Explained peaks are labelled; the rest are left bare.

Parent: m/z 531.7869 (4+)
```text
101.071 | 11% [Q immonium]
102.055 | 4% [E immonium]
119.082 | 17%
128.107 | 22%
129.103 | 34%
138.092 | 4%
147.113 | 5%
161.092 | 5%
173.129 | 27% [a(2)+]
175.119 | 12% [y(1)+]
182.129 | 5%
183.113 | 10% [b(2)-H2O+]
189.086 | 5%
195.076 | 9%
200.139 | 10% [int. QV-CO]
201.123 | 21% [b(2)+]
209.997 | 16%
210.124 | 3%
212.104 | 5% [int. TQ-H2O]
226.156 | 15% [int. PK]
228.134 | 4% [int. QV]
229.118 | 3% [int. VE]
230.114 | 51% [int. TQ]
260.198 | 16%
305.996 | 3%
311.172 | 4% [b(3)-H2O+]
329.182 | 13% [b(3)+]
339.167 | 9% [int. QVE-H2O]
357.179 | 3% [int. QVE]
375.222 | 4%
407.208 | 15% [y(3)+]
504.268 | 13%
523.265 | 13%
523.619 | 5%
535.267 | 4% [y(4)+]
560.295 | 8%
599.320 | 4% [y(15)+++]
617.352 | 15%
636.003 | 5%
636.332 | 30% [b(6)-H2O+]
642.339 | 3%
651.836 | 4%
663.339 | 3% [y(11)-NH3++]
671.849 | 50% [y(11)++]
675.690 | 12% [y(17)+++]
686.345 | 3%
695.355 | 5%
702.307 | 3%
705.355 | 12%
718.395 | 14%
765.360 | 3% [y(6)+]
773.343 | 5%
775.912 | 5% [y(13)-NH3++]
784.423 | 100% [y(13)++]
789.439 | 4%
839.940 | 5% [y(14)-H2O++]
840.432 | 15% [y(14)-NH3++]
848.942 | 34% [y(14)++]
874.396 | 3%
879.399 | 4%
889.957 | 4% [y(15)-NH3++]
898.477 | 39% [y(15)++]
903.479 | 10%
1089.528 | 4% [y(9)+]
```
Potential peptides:
1) VTQVEPKPRPVQETQMTR | 99%
Modified residues: none
Calculated monoisotopic mass: 2123.1157 Da
Error: +1.3 ppm
Matched intensity: 66%
Cleavages seen: 11 of 17
Measured neutral mass: 2123.118 Da
Likely interfering peptide: TSTGMGTNGATLEDIK (3+), giving y(1)+ 147.113, b(2)+ 189.086, y(2)+ 260.198, y(3)+ 375.222, y(4)+ 504.268, y(5)+ 617.352, y(6)+ 718.395, y(7)+ 789.439

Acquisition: The sample was obtained from Clostridioides difficile 630. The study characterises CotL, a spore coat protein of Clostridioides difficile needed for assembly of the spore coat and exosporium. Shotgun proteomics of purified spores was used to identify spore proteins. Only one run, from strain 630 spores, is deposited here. Recorded for this sample: strain: 630; material: spores; extract: total spore proteins, urea 8 M. Proteins were subjected to digestion with trypsin. Instrument: Q Exactive HF (fragmentation by HCD).